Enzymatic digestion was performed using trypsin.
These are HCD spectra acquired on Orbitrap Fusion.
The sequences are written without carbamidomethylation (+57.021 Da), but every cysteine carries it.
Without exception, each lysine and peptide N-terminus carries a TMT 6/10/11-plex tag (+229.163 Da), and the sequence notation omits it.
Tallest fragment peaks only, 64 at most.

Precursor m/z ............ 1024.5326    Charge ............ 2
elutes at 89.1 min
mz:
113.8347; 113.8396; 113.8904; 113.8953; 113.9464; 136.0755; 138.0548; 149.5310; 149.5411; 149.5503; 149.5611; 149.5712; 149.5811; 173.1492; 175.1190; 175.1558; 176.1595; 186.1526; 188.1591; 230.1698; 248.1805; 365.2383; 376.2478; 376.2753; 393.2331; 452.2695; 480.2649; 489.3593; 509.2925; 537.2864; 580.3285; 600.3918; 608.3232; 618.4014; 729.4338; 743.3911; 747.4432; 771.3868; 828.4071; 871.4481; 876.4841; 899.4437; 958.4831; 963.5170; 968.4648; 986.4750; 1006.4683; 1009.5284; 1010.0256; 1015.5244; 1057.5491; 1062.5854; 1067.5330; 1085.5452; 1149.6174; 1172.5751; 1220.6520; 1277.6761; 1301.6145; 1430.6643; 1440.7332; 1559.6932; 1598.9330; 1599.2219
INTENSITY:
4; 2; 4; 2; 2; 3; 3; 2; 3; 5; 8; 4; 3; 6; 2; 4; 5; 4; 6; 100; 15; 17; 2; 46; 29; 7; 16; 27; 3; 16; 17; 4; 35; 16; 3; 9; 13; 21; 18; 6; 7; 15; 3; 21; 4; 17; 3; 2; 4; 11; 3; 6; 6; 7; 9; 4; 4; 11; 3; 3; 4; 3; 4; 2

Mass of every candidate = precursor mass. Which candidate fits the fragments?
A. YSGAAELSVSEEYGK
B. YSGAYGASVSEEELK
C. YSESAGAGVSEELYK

B.

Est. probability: 0.99
Fragment assignments: 136.08 -> immonium Y; 230.17 -> cleaved tag; 365.24 -> a1; 376.28 -> y1; 393.23 -> b1; 452.27 -> a2; 480.26 -> b2; 489.36 -> y2; 509.29 -> a3; 537.29 -> b3; 580.33 -> a4; 600.39 -> y3-H2O; 608.32 -> b4; 618.40 -> y3; 729.43 -> y4-H2O; 743.39 -> a5; 747.44 -> y4; 771.39 -> b5; 828.41 -> b6; 871.45 -> a7; 876.48 -> y5; 899.44 -> b7; 958.48 -> a8; 963.52 -> y6; 968.46 -> b8-H2O; 986.48 -> b8; 1015.52 -> precursor-H2O++; 1057.55 -> a9; 1062.59 -> y7; 1067.53 -> b9-H2O; 1085.55 -> b9; 1149.62 -> y8; 1172.58 -> b10; 1220.65 -> y9; 1277.68 -> y10; 1301.61 -> b11; 1430.66 -> b12; 1440.73 -> y11; 1559.69 -> b13